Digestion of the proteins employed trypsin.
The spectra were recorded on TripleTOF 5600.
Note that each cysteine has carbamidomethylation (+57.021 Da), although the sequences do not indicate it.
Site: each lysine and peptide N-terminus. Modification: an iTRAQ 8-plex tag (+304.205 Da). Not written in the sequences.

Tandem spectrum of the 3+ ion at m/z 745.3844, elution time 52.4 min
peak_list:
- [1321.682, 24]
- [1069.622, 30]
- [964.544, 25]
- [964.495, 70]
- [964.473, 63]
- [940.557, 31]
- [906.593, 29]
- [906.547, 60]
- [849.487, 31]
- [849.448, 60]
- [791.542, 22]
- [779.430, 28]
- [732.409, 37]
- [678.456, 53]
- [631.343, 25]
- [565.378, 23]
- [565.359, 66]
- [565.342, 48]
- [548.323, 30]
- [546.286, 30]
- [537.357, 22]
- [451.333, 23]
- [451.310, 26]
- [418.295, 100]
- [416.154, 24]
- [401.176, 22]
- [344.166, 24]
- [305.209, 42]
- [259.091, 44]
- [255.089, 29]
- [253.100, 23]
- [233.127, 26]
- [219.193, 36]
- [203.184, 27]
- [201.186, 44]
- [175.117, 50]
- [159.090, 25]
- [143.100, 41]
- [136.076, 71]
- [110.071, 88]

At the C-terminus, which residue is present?
Arginine, written R.

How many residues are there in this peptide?
15 amino acid residues.

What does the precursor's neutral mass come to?
Multiplying (m/z − 1.00728) by 3 gives a neutral mass of 2233.131 Da.

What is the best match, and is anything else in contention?
LFILDYHDAFM[Oxidation]PYLR
P(correct): 99%
Other contenders: n/a

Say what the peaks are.
imm(H) (110.071), imm(Y) (136.076), y1 (175.117), int. DYH (416.154), b1 (418.295), y4 (548.323), b2 (565.359), b3 (678.456), b4 (791.542), b5 (906.547), b6 (1069.622)